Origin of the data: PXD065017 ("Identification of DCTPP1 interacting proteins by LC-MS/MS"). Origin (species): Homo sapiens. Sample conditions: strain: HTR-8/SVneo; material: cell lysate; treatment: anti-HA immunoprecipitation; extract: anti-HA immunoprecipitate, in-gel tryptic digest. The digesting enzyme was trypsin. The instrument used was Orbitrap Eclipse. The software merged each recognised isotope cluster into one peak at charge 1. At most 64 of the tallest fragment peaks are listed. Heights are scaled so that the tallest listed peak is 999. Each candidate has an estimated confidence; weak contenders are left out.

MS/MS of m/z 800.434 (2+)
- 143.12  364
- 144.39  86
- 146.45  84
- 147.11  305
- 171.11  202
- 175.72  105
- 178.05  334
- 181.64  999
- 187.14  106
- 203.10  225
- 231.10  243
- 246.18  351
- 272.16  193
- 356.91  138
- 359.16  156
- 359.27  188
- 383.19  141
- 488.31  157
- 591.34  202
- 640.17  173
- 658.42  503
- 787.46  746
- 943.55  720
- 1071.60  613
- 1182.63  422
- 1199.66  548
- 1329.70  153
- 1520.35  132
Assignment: GITEQQK(+27.99)EGLEIVK 90%
Modified residues: formylation on K7
Explained intensity: 68%
Cleavages seen: 11 of 13
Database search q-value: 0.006
Protein match: X-ray repair cross-complementing protein 5 (XRCC5, P13010)
Neutral mass: 1598.853 Da
Order not fixed by the main ion series: G1-I2, G9-L10
Fragment matches: 143.12 = a(2)+ | 147.11 = y(1)+ | 171.11 = b(2)+ | 203.10 = int(TE-CO) | 231.10 = int(TE) | 246.18 = y(2)+ | 272.16 = b(3)+ | 359.16 = int(TEQ) | 359.27 = y(3)+ | 383.19 = b(4)-H2O+ | 488.31 = y(4)+ | 591.34 = y(10)-H2O++ | 658.42 = y(6)+ | 787.46 = y(7)+ | 943.55 = y(8)+ | 1071.60 = y(9)+ | 1199.66 = y(10)+